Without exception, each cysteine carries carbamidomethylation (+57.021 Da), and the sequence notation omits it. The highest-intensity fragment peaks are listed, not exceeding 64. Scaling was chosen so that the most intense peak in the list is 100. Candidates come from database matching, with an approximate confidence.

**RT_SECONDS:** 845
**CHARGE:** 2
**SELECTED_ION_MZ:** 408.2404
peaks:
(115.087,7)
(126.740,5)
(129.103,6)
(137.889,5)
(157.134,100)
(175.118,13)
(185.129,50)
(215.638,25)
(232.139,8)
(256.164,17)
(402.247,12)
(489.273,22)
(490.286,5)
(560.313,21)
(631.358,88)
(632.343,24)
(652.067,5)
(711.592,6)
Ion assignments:
- y1, 175.118
- y4, 402.247
- y5, 489.273
- y6, 560.313
- y7, 631.358
- b2, 185.129
- b3, 256.164
- a2, 157.134
ID: AIAASGVAR - confident, 99%
PTMs: none
Molecular formula: C34H62N12O11
Precursor error: +0.2 ppm
Explained intensity: 77%
Backbone bonds with an ion: 5 of 8
Source protein: Aldo-keto reductase Rv2971 (Rv2971, P9WQA5)
Neutral mass: 814.466 Da
Stretches of unproven order: A1-I2, G6-A8

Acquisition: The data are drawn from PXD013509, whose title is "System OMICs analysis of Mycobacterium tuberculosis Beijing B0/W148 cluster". The sample derives from Mycobacterium tuberculosis. The sample: material: cells; medium: Middlebrook 7H9 with OADC; extract: whole-cell lysate, in-gel trypsin digest. Proteins were cut into peptides with trypsin. MS/MS acquired on Q Exactive.